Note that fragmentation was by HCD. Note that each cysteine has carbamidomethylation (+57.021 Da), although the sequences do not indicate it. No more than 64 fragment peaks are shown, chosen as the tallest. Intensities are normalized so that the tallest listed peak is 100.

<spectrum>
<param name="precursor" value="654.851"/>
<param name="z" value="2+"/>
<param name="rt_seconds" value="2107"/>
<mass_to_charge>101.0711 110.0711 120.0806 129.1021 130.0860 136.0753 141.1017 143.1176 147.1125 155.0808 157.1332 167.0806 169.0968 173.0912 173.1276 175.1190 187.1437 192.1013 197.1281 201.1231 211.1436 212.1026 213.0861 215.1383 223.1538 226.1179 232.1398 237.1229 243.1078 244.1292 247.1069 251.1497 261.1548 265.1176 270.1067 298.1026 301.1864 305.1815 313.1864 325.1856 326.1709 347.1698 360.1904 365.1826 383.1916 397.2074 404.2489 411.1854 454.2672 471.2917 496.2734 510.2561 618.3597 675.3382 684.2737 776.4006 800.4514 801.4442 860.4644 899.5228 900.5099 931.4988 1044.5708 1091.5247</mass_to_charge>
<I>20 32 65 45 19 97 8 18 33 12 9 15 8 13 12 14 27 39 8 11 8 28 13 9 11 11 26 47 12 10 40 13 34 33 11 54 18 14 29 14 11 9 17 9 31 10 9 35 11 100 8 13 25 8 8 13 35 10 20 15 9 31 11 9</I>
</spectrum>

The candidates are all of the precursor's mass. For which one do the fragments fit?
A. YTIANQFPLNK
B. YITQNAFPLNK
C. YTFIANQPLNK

It is A, YTIANQFPLNK. Matched b and y ions: 7 for A, 5 for B and 5 for C.

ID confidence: confident, 99%
What each peak is: 101.0711 -> immonium Q, 120.0806 -> immonium F, 129.1021 -> y1-H2O, 130.0860 -> y1-NH3, 136.0753 -> immonium Y, 147.1125 -> y1, 187.1437 -> TI-CO internal, 197.1281 -> TI-H2O internal, 211.1436 -> PL internal, 215.1383 -> TI internal, 237.1229 -> a2, 243.1078 -> NQ internal, 244.1292 -> y2-NH3, 247.1069 -> b2-H2O, 261.1548 -> y2, 265.1176 -> b2, 325.1856 -> PLN internal, 360.1904 -> b3-H2O, 454.2672 -> y4-NH3, 471.2917 -> y4, 618.3597 -> y5, 860.4644 -> y7, 931.4988 -> y8